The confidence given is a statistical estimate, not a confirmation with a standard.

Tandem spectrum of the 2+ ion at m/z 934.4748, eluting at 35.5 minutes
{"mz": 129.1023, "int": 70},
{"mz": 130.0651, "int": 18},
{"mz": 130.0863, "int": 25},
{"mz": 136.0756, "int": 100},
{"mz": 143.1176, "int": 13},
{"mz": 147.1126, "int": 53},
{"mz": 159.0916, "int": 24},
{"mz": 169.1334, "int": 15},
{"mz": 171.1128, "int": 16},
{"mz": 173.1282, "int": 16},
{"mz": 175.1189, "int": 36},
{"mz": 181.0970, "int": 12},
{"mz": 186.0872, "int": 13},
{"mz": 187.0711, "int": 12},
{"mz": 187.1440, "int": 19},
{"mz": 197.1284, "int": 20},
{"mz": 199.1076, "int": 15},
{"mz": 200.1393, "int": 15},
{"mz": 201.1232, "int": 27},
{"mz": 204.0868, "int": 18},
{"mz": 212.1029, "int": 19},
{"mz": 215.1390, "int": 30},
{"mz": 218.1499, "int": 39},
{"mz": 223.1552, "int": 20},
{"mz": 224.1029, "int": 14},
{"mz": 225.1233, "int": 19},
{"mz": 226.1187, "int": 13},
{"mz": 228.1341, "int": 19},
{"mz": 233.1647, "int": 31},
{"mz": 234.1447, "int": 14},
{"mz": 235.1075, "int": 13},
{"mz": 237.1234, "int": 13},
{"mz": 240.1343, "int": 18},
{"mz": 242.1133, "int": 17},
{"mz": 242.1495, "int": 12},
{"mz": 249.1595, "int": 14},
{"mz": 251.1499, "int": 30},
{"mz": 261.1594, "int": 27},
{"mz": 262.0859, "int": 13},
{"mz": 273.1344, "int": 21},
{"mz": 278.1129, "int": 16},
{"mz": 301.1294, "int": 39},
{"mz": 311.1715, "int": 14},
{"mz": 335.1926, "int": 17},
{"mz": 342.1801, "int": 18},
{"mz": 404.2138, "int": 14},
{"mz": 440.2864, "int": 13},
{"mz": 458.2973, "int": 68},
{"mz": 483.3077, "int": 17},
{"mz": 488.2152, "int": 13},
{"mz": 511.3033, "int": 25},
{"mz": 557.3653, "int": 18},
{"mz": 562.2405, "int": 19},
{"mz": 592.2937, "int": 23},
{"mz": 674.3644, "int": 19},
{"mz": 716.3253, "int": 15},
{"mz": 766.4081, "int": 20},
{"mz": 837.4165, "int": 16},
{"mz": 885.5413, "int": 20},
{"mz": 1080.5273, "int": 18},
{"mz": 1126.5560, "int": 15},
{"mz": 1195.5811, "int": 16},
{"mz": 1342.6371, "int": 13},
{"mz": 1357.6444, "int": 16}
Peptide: FLLHYNFPPFSTGEAK
Posterior probability: 0.99
Mods: none
Monoisotopic mass: 1866.9305 Da
Matched intensity: 39%
Backbone bonds with an ion: 8 of 15
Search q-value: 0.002
Precursor neutral mass: 1866.935 Da
Annotated peaks:
m/z 129.1023: y1-H2O
m/z 130.0863: y1-NH3
m/z 136.0756: immonium Y
m/z 147.1126: y1
m/z 200.1393: y2-H2O
m/z 201.1232: y2-NH3
m/z 218.1499: y2
m/z 233.1647: a2
m/z 261.1594: b2
m/z 342.1801: internal-FPP
m/z 404.2138: y4
m/z 483.3077: a4
m/z 511.3033: b4
m/z 562.2405: internal-HYNF
m/z 592.2937: y6
m/z 674.3644: b5
m/z 1080.5273: y10
m/z 1357.6444: y12

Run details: Enzymatic digestion was performed using trypsin. Run on Q Exactive, fragmented with HCD.